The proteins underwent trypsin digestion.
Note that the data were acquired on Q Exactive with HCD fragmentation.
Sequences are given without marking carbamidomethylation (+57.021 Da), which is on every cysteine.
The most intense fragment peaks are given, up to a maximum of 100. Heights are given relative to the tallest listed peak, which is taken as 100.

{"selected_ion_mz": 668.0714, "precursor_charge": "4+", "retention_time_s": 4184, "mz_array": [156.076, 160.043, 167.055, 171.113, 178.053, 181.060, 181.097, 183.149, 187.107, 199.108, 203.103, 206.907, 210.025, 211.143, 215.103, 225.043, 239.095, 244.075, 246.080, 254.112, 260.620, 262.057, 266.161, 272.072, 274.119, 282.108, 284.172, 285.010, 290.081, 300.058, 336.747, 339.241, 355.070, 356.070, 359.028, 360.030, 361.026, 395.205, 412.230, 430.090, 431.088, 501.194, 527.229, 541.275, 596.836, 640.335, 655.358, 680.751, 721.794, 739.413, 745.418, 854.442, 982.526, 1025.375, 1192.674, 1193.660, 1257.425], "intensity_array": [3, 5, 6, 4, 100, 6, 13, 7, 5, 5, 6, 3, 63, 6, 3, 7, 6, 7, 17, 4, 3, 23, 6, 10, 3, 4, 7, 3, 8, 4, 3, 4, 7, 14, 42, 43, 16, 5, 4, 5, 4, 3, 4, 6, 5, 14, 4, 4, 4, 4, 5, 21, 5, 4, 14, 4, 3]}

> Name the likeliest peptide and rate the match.
ECTEGEHAEHPTVPLKDVVEQHK
Estimated confidence: 99%
Other contenders: none in contention

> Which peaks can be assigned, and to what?
181.097 is y_4³⁺; 266.161 is y_2-H2O; 272.072 is b_2-H2O; 284.172 is y_2; 290.081 is b_2; 339.241 is int. PLK; 395.205 is y_3-NH3; 412.230 is y_3; 541.275 is y_4; 596.836 is y_10²⁺; 640.335 is y_5; 655.358 is y_17³⁺; 680.751 is b_12-H2O²⁺; 739.413 is y_6; 745.418 is y_13²⁺; 854.442 is y_7; 982.526 is y_8; 1025.375 is b_9-H2O; 1192.674 is y_10

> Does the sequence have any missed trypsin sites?
Cleavage did not occur after K16; the total is 1.

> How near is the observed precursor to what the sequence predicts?
With a calculated m/z of 668.0711, the error comes to +0.5 ppm.